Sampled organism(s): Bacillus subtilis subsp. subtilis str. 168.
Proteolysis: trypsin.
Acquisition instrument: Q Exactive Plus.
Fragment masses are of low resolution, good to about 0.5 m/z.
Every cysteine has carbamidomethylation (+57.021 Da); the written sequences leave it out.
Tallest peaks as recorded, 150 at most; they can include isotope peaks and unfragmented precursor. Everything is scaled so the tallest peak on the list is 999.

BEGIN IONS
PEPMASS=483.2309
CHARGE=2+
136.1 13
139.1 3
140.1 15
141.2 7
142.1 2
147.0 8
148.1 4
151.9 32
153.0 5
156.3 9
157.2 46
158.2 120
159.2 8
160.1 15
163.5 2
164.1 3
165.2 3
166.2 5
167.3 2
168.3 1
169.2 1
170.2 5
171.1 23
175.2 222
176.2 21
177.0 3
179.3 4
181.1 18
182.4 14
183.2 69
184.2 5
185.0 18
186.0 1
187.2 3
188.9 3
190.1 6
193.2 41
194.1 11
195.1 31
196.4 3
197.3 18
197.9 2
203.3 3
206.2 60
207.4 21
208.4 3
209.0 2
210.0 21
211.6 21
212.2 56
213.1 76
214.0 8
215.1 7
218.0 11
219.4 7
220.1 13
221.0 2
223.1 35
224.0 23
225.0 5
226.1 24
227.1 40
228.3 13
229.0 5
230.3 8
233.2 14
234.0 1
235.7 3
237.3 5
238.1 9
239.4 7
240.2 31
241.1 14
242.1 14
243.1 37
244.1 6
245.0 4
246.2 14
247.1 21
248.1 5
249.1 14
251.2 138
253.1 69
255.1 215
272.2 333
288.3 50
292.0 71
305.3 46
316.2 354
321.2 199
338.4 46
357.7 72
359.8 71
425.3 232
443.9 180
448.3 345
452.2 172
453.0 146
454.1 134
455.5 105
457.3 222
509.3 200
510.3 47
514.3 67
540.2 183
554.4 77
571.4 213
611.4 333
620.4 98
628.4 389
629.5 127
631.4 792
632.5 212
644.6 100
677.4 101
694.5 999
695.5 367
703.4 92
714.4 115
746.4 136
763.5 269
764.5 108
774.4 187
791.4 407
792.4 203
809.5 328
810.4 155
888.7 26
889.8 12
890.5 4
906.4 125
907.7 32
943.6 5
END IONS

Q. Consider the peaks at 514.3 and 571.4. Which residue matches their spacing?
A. Subtraction gives 57.1, which matches the residue mass of glycine (G) (57.0).

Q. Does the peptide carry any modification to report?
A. No, none to report.

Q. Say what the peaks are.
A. {"175.2": "y1", "452.2": "y4", "509.3": "y5", "694.5": "y7", "809.5": "y8", "272.2": "b2", "457.3": "b4", "514.3": "b5", "571.4": "b6", "628.4": "b7", "791.4": "b8", "157.2": "y1-H2O", "158.2": "y1-NH3", "321.2": "y2-NH3", "255.1": "b2-NH3", "554.4": "b6-NH3", "774.4": "b8-NH3", "510.3": "y5 iso1", "629.5": "b7 iso1", "695.5": "y7 iso1", "810.4": "y8 iso1"}

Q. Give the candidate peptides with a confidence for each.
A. RDGQGGGYR
P(correct): 0.99

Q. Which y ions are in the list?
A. y1, y4, y5, y7 and y8.

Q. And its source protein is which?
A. DEAD-box ATP-dependent RNA helicase CshA (cshA, P96614), residues 454 to 462.

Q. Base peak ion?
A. You are looking at y7 at m/z 694.5, which corresponds to the last 7 residues (GQGGGYR), charge 1+.

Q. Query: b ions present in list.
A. b2, b4, b5, b6, b7 and b8.